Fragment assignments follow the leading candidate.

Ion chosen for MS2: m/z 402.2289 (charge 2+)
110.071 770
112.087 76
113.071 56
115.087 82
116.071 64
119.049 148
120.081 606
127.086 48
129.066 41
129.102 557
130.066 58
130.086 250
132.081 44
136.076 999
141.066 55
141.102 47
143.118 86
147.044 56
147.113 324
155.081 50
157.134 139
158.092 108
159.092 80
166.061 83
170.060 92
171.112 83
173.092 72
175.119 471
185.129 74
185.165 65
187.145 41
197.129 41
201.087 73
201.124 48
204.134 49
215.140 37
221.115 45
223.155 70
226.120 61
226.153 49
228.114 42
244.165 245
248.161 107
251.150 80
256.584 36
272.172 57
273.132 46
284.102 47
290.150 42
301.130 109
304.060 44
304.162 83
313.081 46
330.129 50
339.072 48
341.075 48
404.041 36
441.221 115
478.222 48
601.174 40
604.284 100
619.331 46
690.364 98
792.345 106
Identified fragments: 147.113 y1 +K | 248.161 y2 +T | 619.331 y5 +EEL | 690.364 y6 +A | 185.129 b2 +LA | 129.102 y1-H2O | 130.086 y1-NH3 | 157.134 a2
Proposed peptide: LAEELTK, probability 90%
PTMs: none | Calculated monoisotopic mass: 802.4436 Da | Mass error: -0.5 ppm | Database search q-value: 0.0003 | Source protein: Clusterin (CLU, Q9XSC5) | Residues: 331-337 | Organism: Oryctolagus cuniculus | Measured neutral mass: 802.443 Da | Order not fixed by the main ion series: E3-L5

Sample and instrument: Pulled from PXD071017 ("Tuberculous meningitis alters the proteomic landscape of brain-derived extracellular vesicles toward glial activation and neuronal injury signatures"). The analysed material came from Oryctolagus cuniculus. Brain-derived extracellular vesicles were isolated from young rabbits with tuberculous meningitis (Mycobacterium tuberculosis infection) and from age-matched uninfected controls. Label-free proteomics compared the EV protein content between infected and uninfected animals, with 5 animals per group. Sample conditions: material: brain-derived extracellular vesicles. The protein sample was treated with trypsin for digestion. The spectra were recorded on Orbitrap Exploris 240.